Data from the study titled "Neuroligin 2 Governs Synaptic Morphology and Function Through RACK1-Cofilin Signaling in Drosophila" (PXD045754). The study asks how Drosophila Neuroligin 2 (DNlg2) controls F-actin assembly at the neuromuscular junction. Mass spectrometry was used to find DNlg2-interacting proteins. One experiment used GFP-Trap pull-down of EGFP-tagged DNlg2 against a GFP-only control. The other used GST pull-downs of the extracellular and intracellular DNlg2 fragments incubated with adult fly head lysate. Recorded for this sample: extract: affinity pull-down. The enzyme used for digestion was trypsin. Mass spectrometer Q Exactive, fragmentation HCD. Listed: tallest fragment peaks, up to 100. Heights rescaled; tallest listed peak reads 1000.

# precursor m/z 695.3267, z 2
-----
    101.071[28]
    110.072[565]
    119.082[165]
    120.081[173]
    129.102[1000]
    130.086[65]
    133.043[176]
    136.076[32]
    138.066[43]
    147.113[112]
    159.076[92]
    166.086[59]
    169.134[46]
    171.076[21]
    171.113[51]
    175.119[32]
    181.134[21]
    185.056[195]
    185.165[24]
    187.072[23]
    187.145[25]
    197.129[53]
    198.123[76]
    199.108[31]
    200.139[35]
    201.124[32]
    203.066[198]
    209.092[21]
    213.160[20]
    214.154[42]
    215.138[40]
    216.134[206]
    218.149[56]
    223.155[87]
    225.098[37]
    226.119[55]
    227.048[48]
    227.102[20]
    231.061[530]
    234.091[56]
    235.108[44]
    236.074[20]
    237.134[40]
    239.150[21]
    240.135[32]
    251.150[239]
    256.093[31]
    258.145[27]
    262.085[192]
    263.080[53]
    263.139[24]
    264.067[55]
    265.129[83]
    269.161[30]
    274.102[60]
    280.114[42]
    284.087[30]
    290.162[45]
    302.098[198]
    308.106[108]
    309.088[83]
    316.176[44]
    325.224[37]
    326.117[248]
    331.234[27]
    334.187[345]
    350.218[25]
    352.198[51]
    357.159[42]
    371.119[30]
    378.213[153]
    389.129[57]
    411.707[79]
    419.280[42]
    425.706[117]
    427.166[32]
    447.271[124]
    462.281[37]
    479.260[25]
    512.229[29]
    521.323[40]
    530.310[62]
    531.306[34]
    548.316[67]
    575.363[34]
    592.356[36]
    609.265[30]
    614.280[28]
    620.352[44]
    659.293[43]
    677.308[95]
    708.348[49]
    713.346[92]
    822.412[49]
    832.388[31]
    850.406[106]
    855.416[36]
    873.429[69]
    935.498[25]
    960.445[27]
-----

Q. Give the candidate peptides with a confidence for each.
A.
1. DDASKPVHLTC[Carbamidomethyl]F (secure)

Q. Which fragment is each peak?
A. H immonium at 110.072 | F immonium at 120.081 | C(cam) immonium at 133.043 | y1 at 166.086 | a2 at 203.066 | b2 at 231.061 | a3 at 274.102 | b3-H2O at 284.087 | b3 at 302.098 | y2-H2O at 308.106 | KPV internal at 325.224 | y2 at 326.117 | PVH internal at 334.187 | VHL internal at 350.218 | HLT internal at 352.198 | b4-H2O at 371.119 | b4 at 389.129 | b8^2+ at 425.706 | y3 at 427.166 | PVHL internal at 447.271 | KPVH internal at 462.281 | HLTC[Carbamidomethyl] internal at 512.229 | PVHLT internal at 548.316 | b6 at 614.280 | y5-H2O at 659.293 | y5 at 677.308 | PVHLTC[Carbamidomethyl] internal at 708.348 | b7 at 713.346 | a8 at 822.412 | b8-H2O at 832.388 | b8 at 850.406 | y7-H2O at 855.416 | y7 at 873.429